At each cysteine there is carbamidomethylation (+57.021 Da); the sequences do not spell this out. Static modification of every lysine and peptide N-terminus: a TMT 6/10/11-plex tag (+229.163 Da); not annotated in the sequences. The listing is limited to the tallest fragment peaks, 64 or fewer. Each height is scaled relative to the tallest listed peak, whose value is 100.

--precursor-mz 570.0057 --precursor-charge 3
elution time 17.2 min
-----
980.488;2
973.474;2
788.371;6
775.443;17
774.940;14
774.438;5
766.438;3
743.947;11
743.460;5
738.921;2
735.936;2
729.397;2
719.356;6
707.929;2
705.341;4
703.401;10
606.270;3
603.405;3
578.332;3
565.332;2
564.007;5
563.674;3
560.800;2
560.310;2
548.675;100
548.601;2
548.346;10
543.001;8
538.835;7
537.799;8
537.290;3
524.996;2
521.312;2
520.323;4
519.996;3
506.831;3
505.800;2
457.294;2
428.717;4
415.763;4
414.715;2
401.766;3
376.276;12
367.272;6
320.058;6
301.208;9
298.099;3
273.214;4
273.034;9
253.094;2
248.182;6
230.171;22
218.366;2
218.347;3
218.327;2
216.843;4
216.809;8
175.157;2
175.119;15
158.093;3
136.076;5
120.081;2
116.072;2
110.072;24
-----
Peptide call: KNEM[Oxidation]QNLK
Probability correct: 85%
Runners-up: other - 15%
Mods: oxidation on M4; Molecular formula: C65[13C]12H133N16[15N]3O21S; Theoretical neutral mass: 1706.9958 Da; Precursor error: -0.3 ppm; Explained intensity: 33%; Protein: E3 ubiquitin/ISG15 ligase TRIM25 (Trim25, Q6P7B3); Residues: 284-291; Measured neutral mass: 1706.995 Da; Order not shown by the fragments: K1-E3, M4-Q5, N6-L7
Labelled peaks: 376.28 -> y1 +K, 603.41 -> y3 +NL, 415.76 -> b3++ +KNE, 548.68 -> precursor-CH4SO+++, 564.01 -> precursor-H2O+++, 230.17 -> tag ion

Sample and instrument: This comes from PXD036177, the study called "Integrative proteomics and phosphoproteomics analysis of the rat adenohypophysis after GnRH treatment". Sampled organism(s): Rattus norvegicus. Adenohypophysis lysed in 8 M urea, reduced, alkylated, trypsin digested, TMT labelled, high-pH reverse-phase fractionated, IMAC phosphopeptide enrichment; EASY-nLC 1200 nanoLC coupled to Q Exactive HF-X, DDA, MaxQuant. Sample conditions: material: adenohypophysis; multiplexed conditions: negative control and GnRH (gonadorelin) treated. Protease: trypsin. Fragmented using HCD.